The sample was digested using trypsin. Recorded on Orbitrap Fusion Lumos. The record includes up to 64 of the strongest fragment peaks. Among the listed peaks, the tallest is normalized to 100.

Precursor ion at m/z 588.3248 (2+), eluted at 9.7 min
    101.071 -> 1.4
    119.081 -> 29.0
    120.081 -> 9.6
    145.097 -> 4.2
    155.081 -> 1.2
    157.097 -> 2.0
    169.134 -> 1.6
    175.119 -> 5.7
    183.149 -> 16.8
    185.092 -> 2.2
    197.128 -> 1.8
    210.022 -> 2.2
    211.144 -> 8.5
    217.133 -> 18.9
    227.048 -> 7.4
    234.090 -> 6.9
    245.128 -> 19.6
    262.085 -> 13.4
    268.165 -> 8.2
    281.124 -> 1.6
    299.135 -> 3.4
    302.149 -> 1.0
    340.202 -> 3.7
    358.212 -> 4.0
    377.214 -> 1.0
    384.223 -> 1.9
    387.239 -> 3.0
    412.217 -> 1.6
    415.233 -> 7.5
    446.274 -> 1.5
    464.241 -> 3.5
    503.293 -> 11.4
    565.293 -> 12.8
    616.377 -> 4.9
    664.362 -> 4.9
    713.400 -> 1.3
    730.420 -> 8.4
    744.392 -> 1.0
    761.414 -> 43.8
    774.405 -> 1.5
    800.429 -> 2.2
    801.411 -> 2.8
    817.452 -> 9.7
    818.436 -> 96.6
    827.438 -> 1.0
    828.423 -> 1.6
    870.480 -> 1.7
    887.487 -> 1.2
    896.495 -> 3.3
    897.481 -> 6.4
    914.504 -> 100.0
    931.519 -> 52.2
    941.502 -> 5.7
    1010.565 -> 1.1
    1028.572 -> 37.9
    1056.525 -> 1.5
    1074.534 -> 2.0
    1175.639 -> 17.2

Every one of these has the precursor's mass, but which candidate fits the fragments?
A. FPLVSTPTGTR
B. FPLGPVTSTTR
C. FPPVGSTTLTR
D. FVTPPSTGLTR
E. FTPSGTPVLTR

Answer: B (FPLGPVTSTTR). The b and y ion matches total 6 for A, 12 for B, 4 for C, 3 for D and 2 for E.

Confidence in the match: 99%
Fragment matches: {"imm F": 120.081, "internal GP": 155.081, "internal PV-28": 169.134, "y1": 175.119, "internal PL-28": 183.149, "internal PV": 197.128, "internal PL": 211.144, "a2": 217.133, "b2": 245.128, "internal PLG": 268.165, "b3-18": 340.202, "b3": 358.212, "y3": 377.214, "a4": 387.239, "b4": 415.233, "y4": 464.241, "y5": 565.293, "y6": 664.362, "y7-17": 744.392, "y7": 761.414, "y8-18": 800.429, "y8-17": 801.411, "y8": 818.436, "y9": 931.519, "y10-18": 1010.565, "y10": 1028.572, "precursor": 1175.639}